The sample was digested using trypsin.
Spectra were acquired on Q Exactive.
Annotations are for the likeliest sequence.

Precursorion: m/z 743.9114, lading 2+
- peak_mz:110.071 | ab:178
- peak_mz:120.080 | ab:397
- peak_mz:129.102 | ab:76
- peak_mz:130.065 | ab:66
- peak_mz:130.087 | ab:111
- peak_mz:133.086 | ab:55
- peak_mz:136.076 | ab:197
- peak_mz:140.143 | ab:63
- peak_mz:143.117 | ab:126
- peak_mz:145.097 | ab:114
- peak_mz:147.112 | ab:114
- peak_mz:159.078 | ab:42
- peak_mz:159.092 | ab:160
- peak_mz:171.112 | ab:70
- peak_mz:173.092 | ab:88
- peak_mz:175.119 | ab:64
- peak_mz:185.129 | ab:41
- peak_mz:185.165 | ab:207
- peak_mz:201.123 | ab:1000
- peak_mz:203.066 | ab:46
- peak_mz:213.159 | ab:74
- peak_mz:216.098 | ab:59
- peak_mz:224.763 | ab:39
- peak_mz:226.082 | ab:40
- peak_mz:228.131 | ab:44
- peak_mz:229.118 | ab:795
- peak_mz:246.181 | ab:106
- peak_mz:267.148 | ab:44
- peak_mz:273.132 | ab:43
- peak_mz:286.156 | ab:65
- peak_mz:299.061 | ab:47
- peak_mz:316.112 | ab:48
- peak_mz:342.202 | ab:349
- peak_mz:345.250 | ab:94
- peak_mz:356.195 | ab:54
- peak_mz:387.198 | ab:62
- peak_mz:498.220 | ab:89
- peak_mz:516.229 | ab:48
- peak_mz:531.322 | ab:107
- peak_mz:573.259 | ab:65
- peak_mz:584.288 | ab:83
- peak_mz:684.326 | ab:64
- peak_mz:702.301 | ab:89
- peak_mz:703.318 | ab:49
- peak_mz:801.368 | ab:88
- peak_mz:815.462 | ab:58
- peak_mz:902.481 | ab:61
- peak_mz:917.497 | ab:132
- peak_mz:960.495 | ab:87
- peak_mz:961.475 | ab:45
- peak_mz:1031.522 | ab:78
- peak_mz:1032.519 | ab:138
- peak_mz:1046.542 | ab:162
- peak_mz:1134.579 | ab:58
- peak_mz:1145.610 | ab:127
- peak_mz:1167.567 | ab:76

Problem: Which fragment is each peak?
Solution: y1-H2O+ (129.102) | y1-NH3+ (130.087) | y1+ (147.112) | imm. W (159.092) | internal-LV-CO (185.165) | a2+ (201.123) | internal-DS (203.066) | internal-LV (213.159) | b2+ (229.118) | y2+ (246.181) | internal-WV (286.156) | internal-EAD (316.112) | b3+ (342.202) | y3+ (345.250) | y4+ (531.322) | y8+ (917.497) | y9+ (1046.542) | y10+ (1145.610)

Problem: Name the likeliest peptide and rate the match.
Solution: DILVEADSLWVVK (secure, 99%)

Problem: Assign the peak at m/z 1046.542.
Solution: The peak at m/z 1046.542 belongs to y9+, i.e. the last 9 residues (EADSLWVVK), charge 1+.

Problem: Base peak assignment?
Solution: The ion observed at m/z 201.123 is a2+. It represents the first 2 residues (DI), charge 1+, minus CO.

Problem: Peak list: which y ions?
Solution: y1, y2, y3, y4, y8, y9 and y10.